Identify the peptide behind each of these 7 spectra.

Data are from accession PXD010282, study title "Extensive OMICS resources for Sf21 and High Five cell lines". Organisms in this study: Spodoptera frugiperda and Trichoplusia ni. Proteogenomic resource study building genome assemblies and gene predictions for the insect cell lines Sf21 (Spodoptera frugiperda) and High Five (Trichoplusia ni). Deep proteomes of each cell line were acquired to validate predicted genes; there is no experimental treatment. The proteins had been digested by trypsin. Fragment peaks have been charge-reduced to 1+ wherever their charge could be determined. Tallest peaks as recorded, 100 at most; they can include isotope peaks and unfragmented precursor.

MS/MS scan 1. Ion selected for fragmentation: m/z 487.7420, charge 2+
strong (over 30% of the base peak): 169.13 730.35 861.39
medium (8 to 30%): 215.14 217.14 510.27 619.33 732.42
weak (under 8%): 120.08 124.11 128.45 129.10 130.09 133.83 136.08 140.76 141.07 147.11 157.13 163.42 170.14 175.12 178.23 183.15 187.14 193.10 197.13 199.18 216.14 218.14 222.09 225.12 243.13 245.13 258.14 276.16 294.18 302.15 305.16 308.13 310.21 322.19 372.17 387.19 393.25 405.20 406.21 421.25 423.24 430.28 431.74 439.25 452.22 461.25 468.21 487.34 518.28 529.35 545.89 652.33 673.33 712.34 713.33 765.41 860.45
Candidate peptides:
1) LMGYSTFR [confident, 99%]
Annotation:
  175.12 y_1 +R
  322.19 y_2 +F
  423.24 y_3 +T
  510.27 y_4 +S
  673.33 y_5 +Y
  730.35 y_6 +G
  861.39 y_7 +M
  245.13 b_2 +LM
  302.15 b_3 +G
  305.16 y_2-NH3
  712.34 y_6-H2O
  713.33 y_6-NH3
  217.14 a_2
  308.13 internal-GYS
  120.08 F immonium
  136.08 Y immonium
  218.14 a_2 13C

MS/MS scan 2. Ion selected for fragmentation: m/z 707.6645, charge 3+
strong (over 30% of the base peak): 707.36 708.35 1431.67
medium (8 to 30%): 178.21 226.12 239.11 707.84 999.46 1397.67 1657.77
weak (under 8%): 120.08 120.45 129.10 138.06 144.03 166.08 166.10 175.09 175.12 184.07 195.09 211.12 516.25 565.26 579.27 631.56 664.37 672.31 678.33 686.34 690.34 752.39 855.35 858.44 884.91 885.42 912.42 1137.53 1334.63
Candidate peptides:
1) HTPQPEPPTHSFAEEFNR [fairly confident, 90%]
Annotation:
  175.12 y_1 +R
  565.26 y_4 +EFN
  912.42 y_7 +FAE
  999.46 y_8 +S
  1334.63 y_11 +PTH
  1431.67 y_12 +P
  1657.77 y_14 +PE
  239.11 b_2 +HT
  884.91 y_15-NH3++
  672.31 b_6-H2O
  211.12 a_2
  226.12 internal-PQ
  120.08 F immonium

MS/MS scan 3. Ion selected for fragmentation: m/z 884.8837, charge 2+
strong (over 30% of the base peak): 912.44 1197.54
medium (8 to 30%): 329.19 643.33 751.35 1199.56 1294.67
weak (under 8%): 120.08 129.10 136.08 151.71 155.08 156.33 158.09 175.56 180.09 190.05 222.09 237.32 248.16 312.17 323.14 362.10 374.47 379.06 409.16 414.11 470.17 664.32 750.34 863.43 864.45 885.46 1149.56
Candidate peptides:
1) GFM[Oxidation]GYPGMPGDAGWPGR [fairly confident, 90%]
Annotation:
  329.19 y_3 +PGR
  643.33 y_6 +AGW
  912.44 y_9 +PGD
  1197.54 y_12 +PGM
  409.16 b_4
  158.09 y_1-NH3
  312.17 y_3-NH3
  155.08 internal-PG
  120.08 F immonium
  136.08 Y immonium

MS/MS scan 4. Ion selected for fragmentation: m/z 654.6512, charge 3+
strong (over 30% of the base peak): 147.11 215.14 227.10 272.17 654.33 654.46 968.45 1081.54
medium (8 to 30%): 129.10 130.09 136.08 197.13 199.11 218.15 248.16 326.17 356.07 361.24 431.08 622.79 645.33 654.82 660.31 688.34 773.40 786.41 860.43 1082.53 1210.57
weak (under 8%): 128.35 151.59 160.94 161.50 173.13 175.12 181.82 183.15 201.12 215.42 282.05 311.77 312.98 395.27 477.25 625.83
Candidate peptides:
1) KLGAC[Carbamidomethyl]SAPDTTSLSWDPR [fairly confident, 90%]
Annotation:
  175.12 y_1 +R
  272.17 y_2 +P
  660.31 y_5 +SWD
  773.40 y_6 +L
  860.43 y_7 +S
  688.34 b_7

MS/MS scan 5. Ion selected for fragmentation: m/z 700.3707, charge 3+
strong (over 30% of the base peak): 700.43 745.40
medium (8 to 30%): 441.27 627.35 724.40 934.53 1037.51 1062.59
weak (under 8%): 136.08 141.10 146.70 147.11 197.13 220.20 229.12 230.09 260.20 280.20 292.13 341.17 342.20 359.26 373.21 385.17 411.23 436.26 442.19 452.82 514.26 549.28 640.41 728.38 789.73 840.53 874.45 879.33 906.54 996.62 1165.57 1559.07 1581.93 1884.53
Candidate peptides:
1) ERLDLPPIQYEPVLC[Carbamidomethyl]TR [confident, 99%]
Annotation:
  549.28 y_4
  745.40 y_6 +PV
  373.21 y_6++
  874.45 y_7 +E
  1037.51 y_8 +Y
  1165.57 y_9 +Q
  514.26 b_4
  627.35 b_5 +L
  724.40 b_6 +P
  411.23 b_7++ +P
  934.53 b_8 +I
  1062.59 b_9 +Q
  728.38 y_6-NH3
  906.54 a_8
  197.13 internal-PV
  229.12 internal-LD
  342.20 internal-LDL
  436.26 internal-PPIQ
  136.08 Y immonium

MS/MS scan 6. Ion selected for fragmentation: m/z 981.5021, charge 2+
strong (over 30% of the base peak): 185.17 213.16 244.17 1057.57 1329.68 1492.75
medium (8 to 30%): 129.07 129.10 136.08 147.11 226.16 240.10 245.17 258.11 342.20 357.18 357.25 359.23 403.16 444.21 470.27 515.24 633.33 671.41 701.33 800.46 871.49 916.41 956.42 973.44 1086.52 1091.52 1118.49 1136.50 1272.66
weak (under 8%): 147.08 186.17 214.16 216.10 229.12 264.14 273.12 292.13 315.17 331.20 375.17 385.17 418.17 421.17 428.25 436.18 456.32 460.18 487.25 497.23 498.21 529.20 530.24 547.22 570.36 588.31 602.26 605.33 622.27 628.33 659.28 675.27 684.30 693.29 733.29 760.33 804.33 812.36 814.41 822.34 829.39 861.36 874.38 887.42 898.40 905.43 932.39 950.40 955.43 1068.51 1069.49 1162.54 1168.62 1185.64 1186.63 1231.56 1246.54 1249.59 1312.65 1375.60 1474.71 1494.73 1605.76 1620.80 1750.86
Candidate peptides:
1) LVEQYGSQWAETNVIPK [confident, 99%]
Annotation:
  147.11 y_1 +K
  244.17 y_2 +P
  357.25 y_3 +I
  456.32 y_4 +V
  570.36 y_5 +N
  671.41 y_6 +T
  800.46 y_7 +E
  871.49 y_8 +A
  1057.57 y_9 +W
  1185.64 y_10 +Q
  1272.66 y_11 +S
  1329.68 y_12 +G
  1492.75 y_13 +Y
  1620.80 y_14 +Q
  213.16 b_2 +LV
  342.20 b_3 +E
  470.27 b_4 +Q
  633.33 b_5 +Y
  1091.52 b_9
  1605.76 b_14
  129.10 y_1-H2O
  226.16 y_2-H2O
  1312.65 y_12-NH3
  887.42 b_8-H2O
  185.17 a_2
  605.33 a_5
  216.10 internal-SQ
  229.12 internal-VE
  240.10 internal-EQ-H2O
  258.11 internal-EQ
  264.14 internal-QY-CO
  273.12 internal-GSQ
  292.13 internal-QY
  315.17 internal-TNV
  357.18 internal-VEQ
  403.16 internal-EQY-H2O
  421.17 internal-EQY
  428.25 internal-TNVI
  436.18 internal-QYGS
  444.21 internal-ETNV
  136.08 Y immonium
  186.17 a_2 13C
  214.16 b_2 13C
  245.17 y_2 13C

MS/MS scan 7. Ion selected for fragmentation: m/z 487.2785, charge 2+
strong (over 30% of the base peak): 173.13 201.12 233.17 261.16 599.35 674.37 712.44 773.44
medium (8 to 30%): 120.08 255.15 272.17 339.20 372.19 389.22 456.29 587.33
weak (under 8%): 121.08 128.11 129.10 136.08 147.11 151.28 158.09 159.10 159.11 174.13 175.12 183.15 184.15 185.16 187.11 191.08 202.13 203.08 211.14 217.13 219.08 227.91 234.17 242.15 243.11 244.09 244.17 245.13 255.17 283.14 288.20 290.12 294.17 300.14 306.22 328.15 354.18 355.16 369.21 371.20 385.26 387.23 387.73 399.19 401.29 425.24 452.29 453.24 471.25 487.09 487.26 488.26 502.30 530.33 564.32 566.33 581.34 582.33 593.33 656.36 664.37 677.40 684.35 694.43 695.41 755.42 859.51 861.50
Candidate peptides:
1) SLVSMAIPR [confident, 99%]
Annotation:
  175.12 y_1 +R
  272.17 y_2 +P
  385.26 y_3 +I
  456.29 y_4 +A
  587.33 y_5 +M
  294.17 y_5++
  674.37 y_6 +S
  773.44 y_7 +V
  201.12 b_2 +SL
  387.23 b_4 +VS
  158.09 y_1-NH3
  255.15 y_2-NH3
  656.36 y_6-H2O
  755.42 y_7-H2O
  369.21 b_4-H2O
  173.13 a_2
  159.11 internal-VS-CO
  183.15 internal-IP-CO
  187.11 internal-VS
  191.08 internal-SM-CO
  203.08 internal-MA
  211.14 internal-IP
  219.08 internal-SM
  290.12 internal-SMA
  174.13 a_2 13C
  184.15 internal-IP-CO 13C
  202.13 b_2 13C